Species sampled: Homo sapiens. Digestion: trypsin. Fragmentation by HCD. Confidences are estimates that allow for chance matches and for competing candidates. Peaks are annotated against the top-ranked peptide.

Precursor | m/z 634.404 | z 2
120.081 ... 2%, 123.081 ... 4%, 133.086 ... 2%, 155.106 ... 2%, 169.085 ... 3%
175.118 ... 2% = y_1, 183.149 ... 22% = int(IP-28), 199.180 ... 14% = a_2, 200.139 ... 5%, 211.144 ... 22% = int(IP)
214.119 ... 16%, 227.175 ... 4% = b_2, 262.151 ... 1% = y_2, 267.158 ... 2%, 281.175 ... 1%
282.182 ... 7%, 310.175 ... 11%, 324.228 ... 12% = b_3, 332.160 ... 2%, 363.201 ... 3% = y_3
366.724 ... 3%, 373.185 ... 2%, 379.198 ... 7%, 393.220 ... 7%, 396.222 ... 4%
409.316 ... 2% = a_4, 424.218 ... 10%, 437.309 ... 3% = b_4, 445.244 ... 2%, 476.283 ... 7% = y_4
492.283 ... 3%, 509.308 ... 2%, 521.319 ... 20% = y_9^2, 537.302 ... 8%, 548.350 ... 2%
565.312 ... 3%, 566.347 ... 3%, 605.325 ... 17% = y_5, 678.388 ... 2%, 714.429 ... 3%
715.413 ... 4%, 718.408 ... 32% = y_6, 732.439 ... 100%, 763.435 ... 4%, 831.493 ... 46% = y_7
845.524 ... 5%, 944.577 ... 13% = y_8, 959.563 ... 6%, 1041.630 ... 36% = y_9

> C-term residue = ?
R = arginine.

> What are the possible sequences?
LIPLLLQ(+0.98)LTSR
Probability correct: 99%
Lower-ranked matches: none

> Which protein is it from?
BOS complex subunit NOMO1 (NOMO1, Q15155), residues 1180 to 1190; the same sequence is also encoded elsewhere (other genes: 2).

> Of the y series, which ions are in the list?
y1, y2, y3, y4, y5, y6, y7, y8 and y9.

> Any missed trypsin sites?
Missed cleavages: none.